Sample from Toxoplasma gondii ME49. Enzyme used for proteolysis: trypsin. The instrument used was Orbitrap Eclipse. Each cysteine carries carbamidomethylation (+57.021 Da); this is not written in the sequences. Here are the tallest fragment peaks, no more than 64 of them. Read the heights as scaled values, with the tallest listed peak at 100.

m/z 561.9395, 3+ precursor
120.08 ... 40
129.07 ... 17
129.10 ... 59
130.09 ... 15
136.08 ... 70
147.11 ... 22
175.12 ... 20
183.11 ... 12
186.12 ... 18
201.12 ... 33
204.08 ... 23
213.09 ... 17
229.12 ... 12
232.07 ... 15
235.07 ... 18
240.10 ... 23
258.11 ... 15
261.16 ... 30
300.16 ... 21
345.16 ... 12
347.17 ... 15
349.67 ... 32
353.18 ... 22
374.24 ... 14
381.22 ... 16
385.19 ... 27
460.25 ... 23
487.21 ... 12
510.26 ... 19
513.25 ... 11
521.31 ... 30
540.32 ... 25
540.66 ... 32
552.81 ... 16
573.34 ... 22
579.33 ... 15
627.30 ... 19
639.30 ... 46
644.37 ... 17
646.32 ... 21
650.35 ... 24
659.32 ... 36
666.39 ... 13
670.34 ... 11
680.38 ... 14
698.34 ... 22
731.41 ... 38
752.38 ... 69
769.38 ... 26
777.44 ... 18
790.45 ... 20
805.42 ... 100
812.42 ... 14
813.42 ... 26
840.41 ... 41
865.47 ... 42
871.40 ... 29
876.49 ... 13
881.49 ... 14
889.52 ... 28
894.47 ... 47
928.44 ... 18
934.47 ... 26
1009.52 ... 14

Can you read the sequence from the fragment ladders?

The precursor is at m/z 561.9395, its charge is 3+, and its neutral mass is 1682.797 Da.

y ions read from the C-terminal end; the starting point is water plus a proton (19.018):
y1 147.11: +128.09 = K
y2 261.16: +114.05 = N
y3 374.24: +113.08 = L/I
y4 521.31: +147.07 = F
y5 650.35: +129.04 = E
y6 813.42: +163.07 = Y
y7 928.44: +115.02 = D
Subtract the last y ion from the whole peptide (MH+): 755.36 = unidentified residues

Beginning at a proton (1.007), read the b ions from the N-terminus:
b2 232.07: +231.06 = maybe A + C(+57.02); order not shown
b3 345.16: +113.09 = L/I
b? 659.32: +314.16 = maybe K + W; order not shown
b? 871.40: +212.08 = maybe D + P; order not shown

Between the cleavages of b 659.32 and y 928.44, by the precursor mass: 97.05 = P

Partial sequence: <gap 231.06>L<gap 314.16>PDYEFLNK. Any L could be I.

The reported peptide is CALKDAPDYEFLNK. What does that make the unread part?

C(+57.02)A weighs 231.068, for the gap of 231.06.
KDA weighs 314.159, for the gap of 314.16.
Peptide mass: 1682.797 Da (calculated).

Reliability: 99%
Marked peaks:
| m/z | ion |
|---|---|
| 147.11 | y1 |
| 261.16 | y2 |
| 374.24 | y3 |
| 521.31 | y4 |
| 650.35 | y5 |
| 813.42 | y6 |
| 928.44 | y7 |
| 513.25 | y8++ |
| 670.34 | y11++ |
| 232.07 | b2 |
| 345.16 | b3 |
| 659.32 | b6 |
| 871.40 | b8 |
| 129.10 | y1-H2O |
| 130.09 | y1-NH3 |
| 204.08 | a2 |
| 120.08 | F immonium |
| 136.08 | Y immonium |